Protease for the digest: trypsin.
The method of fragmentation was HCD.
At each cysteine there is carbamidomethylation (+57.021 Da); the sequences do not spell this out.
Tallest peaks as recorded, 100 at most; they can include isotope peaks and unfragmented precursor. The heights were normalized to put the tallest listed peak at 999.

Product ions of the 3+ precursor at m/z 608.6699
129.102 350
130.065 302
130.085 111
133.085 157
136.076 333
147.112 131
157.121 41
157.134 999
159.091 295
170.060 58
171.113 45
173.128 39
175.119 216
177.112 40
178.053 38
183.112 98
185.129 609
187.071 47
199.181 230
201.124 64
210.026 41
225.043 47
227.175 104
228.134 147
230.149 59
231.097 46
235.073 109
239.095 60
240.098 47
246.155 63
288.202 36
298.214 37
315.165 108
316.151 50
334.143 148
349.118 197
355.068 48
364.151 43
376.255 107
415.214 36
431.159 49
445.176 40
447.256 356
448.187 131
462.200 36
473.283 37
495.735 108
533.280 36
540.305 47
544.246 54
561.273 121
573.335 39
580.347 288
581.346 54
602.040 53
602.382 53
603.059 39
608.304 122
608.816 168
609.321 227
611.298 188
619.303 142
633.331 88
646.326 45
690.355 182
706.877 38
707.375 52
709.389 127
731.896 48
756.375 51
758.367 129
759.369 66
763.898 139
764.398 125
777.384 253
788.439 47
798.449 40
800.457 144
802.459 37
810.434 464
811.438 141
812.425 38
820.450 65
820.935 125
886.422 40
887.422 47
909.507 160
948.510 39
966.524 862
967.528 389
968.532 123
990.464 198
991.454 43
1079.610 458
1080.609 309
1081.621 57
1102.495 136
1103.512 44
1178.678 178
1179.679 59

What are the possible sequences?
1) ALLNSM(ox)VIGVTEGFTKK	very high

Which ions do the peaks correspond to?
147.11 is y1, 376.26 is y3, 580.35 is y5, 709.39 is y6, 810.43 is y7, 909.51 is y8, 966.52 is y9, 1079.61 is y10, 540.31 is y10++, 1178.68 is y11, 706.88 is y13++, 763.90 is y14++, 820.45 is y15++, 185.13 is b2, 298.21 is b3, 646.33 is b6, 129.10 is y1-H2O, 130.09 is y1-NH3, 948.51 is y9-H2O, 731.90 is y14-CH4SO++, 788.44 is y15-CH4SO++, 157.13 is a2, 171.11 is int IG, 173.13 is int VT-CO, 183.11 is int VT-H2O, 187.07 is int EG, 199.18 is int LL-CO, 201.12 is int VT, 227.18 is int LL, 228.13 is int LN, 230.15 is int TK, 231.10 is int TE, 235.07 is int SM(ox), 315.17 is int LNS, 334.14 is int SM(ox)V, 349.12 is int NSM(ox), 448.19 is int NSM(ox)V, 462.20 is int LNSM(ox), 581.35 is y5 isotope, 707.38 is y13++ isotope, 764.40 is y14++ isotope, 811.44 is y7 isotope, 967.53 is y9 isotope, 968.53 is y9 2nd isotope, 1080.61 is y10 isotope, 1081.62 is y10 2nd isotope, 1179.68 is y11 isotope

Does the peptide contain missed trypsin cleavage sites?
1 found, after K16.